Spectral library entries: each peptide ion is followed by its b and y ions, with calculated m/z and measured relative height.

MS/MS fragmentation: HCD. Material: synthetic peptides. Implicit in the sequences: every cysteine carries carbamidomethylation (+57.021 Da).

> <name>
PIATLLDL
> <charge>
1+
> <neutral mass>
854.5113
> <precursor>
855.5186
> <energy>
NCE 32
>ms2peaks
211.1441 <599> b2;
247.1288 <100> y2;
282.1812 <789> b3;
360.2129 <100> y3;
383.2289 <999> b4;
496.3130 <649> b5;
609.3970 <260> b6;
724.4240 <250> b7

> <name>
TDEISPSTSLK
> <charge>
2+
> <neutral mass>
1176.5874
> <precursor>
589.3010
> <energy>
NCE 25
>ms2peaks
147.1128 <20> y1;
217.0819 <430> b2;
316.6843 <40> y6²⁺;
346.1245 <629> b3;
347.2289 <30> y3;
360.2003 <40> y7²⁺;
448.2766 <20> y4;
459.2086 <140> b4;
481.2637 <20> y9²⁺;
535.3086 <20> y5;
546.2406 <70> b5;
632.3614 <450> y6;
719.3934 <999> y7;
832.4775 <390> y8;
961.5201 <340> y9;
1076.5470 <40> y10

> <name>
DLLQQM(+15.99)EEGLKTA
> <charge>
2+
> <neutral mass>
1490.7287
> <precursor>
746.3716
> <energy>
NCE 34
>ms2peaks
191.1026 <230> y2;
229.1183 <999> b2;
319.1976 <440> y3;
342.2024 <200> b3;
432.2816 <40> y4;
470.2609 <50> b4;
489.3031 <130> y5;
511.7448 <20> y9²⁺;
598.3195 <30> b5;
618.3457 <90> y6;
747.3883 <90> y7;
894.4237 <120> y8;
1022.4823 <140> y9;
1150.5409 <90> y10;
1263.6249 <50> y11

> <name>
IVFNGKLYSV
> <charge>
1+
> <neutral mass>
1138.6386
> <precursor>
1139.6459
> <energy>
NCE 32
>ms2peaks
205.1183 <30> y2;
213.1598 <290> b2;
360.2282 <130> b3;
368.1816 <20> y3;
474.2711 <120> b4;
531.2925 <240> b5;
609.3607 <160> y5;
659.3875 <380> b6;
666.3821 <190> y6;
772.4716 <999> b7;
780.4250 <90> y7;
927.4935 <120> y8;
935.5349 <400> b8;
1022.5670 <110> b9;
1026.5619 <20> y9